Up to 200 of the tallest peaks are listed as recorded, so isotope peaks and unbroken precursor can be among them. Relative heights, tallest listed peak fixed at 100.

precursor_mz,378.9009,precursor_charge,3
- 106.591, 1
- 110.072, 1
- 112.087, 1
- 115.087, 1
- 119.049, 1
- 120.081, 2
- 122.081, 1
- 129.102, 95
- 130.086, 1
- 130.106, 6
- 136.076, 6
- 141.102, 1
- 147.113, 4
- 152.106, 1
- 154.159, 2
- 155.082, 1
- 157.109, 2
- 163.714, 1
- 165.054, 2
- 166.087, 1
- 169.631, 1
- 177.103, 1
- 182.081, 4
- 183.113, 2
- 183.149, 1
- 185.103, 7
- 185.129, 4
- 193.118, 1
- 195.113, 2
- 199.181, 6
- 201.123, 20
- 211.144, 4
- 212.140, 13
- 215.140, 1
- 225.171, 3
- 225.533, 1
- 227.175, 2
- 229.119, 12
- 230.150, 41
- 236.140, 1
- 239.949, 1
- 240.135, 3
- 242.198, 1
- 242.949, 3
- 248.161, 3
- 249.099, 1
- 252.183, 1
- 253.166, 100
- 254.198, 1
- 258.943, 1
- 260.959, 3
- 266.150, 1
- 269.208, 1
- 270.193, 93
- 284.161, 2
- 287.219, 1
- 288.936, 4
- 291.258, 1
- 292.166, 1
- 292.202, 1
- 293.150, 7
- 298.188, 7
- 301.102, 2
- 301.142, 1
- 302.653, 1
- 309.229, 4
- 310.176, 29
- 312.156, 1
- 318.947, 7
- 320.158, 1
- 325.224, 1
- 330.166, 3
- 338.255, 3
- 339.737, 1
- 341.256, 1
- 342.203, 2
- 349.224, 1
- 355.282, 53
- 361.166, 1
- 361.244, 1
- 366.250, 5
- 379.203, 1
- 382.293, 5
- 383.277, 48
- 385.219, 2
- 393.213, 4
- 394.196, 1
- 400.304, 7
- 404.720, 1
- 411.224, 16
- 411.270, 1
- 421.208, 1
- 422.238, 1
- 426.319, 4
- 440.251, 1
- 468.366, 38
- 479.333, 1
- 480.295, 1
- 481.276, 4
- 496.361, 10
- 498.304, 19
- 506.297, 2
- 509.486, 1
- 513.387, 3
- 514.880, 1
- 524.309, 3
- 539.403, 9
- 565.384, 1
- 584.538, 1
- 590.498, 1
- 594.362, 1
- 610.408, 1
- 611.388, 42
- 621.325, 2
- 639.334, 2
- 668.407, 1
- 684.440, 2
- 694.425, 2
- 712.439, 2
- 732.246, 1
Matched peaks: 112.087 imm R-17, 136.076 imm Y, 182.081 y1, 199.181 II-28 internal, 201.123 ID-28 internal, 212.140 TK-18 internal, 215.140 LT internal, 227.175 II internal, 229.119 ID internal, 230.150 TK internal, 242.198 a2, 252.183 b2-18, 253.166 b2-17, 270.193 b2, 292.166 y2-18, 293.150 y2-17, 310.176 y2, 312.156 DLT-18 internal, 330.166 DLT internal, 342.203 IID internal, 355.282 a3, 366.250 b3-17, 383.277 b3, 393.213 y3-18, 394.196 y3-17, 411.224 y3, 468.366 a4, 479.333 b4-17, 496.361 b4, 498.304 RIID internal, 506.297 y4-18, 524.309 y4, 594.362 b5-17, 611.388 b5, 621.325 y5-18, 639.334 y5
Shortlist:
1. IRIIDLTKY (prob. 0.99)
Mods: none | Theoretical neutral mass: 1133.6808 Da | Error: +0.0 ppm | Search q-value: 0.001 | Organism: Caenorhabditis elegans | Precursor neutral mass: 1133.681 Da | Stretches of unproven order: I1-R2

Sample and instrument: Species of origin: Caenorhabditis elegans. Recorded for this sample: strain: syp-4::ha(ie29); gfp::cosa-1(meIs8); genotype: HA-tagged SYP-4, GFP-tagged COSA-1; material: meiotic nuclei from germline; time: young adult (48 hours after L1); medium: peptone-enriched nematode growth medium with E. coli OP50; treatment: bait: anti-HA antibody (SYP-4::HA); extract: anti-HA immunoprecipitation, in-gel digestion. The sample was digested using chymotrypsin.